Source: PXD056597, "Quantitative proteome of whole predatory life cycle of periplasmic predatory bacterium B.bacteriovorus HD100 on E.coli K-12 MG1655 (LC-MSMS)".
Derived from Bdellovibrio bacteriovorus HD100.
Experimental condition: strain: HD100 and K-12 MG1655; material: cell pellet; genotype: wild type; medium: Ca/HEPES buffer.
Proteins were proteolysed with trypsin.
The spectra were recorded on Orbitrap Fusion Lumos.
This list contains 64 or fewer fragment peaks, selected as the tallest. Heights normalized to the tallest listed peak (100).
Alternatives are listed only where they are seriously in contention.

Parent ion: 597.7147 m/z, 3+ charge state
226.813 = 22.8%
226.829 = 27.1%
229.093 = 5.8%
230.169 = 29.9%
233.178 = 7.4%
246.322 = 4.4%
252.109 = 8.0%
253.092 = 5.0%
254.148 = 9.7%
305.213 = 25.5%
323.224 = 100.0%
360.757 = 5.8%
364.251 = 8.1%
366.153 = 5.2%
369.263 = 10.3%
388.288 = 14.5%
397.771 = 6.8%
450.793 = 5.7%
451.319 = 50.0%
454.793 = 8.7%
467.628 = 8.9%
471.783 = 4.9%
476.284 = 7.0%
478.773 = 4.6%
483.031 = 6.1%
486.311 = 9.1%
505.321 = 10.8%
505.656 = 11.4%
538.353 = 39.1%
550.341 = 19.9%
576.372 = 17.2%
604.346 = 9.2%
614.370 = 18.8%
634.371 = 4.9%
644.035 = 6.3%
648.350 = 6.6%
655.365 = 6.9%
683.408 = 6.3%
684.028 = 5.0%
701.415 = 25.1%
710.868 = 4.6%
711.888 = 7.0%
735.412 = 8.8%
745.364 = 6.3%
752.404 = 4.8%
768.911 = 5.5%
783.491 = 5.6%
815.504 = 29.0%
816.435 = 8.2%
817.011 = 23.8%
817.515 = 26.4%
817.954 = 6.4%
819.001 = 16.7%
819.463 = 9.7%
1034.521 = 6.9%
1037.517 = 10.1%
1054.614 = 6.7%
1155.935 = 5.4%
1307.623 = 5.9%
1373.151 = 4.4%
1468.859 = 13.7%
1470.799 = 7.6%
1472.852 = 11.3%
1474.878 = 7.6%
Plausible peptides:
* [TMTpro]-K[TMTpro]YAQQIK[TMTpro] | 0.90
Formula: C64[13C]21H142N14[15N]6O20 | Calculated mass: 1790.1236 Da | Precursor mass error: -0.7 ppm | Bond coverage: 6 of 6 | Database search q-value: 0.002 | Organism: Bdellovibrio bacteriovorus | Measured neutral mass: 1790.122 Da | Order taken from the database: none
Marked peaks:
226.813 = 22.8% (?)
226.829 = 27.1% (?)
229.093 = 5.8% (?)
230.169 = 29.9% (?)
233.178 = 7.4% (?)
246.322 = 4.4% (?)
252.109 = 8.0% (?)
253.092 = 5.0% (?)
254.148 = 9.7% (?)
305.213 = 25.5% (whole tag)
323.224 = 100.0% (?)
360.757 = 5.8% (?)
364.251 = 8.1% (?)
366.153 = 5.2% (?)
369.263 = 10.3% (b1++)
388.288 = 14.5% (?)
397.771 = 6.8% (?)
450.793 = 5.7% (b2++)
451.319 = 50.0% (y1)
454.793 = 8.7% (?)
467.628 = 8.9% (?)
471.783 = 4.9% (?)
476.284 = 7.0% (?)
478.773 = 4.6% (?)
483.031 = 6.1% (?)
486.311 = 9.1% (b3++)
505.321 = 10.8% (?)
505.656 = 11.4% (?)
538.353 = 39.1% (?)
550.341 = 19.9% (b4++)
576.372 = 17.2% (?)
604.346 = 9.2% (?)
614.370 = 18.8% (b5++)
634.371 = 4.9% (?)
644.035 = 6.3% (?)
648.350 = 6.6% (?)
655.365 = 6.9% (?)
683.408 = 6.3% (?)
684.028 = 5.0% (?)
701.415 = 25.1% (?)
710.868 = 4.6% (?)
711.888 = 7.0% (?)
735.412 = 8.8% (?)
745.364 = 6.3% (?)
752.404 = 4.8% (?)
768.911 = 5.5% (?)
783.491 = 5.6% (?)
815.504 = 29.0% (?)
816.435 = 8.2% (?)
817.011 = 23.8% (?)
817.515 = 26.4% (?)
817.954 = 6.4% (?)
819.001 = 16.7% (?)
819.463 = 9.7% (?)
1034.521 = 6.9% (?)
1037.517 = 10.1% (?)
1054.614 = 6.7% (y6)
1155.935 = 5.4% (?)
1307.623 = 5.9% (?)
1373.151 = 4.4% (?)
1468.859 = 13.7% (?)
1470.799 = 7.6% (?)
1472.852 = 11.3% (?)
1474.878 = 7.6% (?)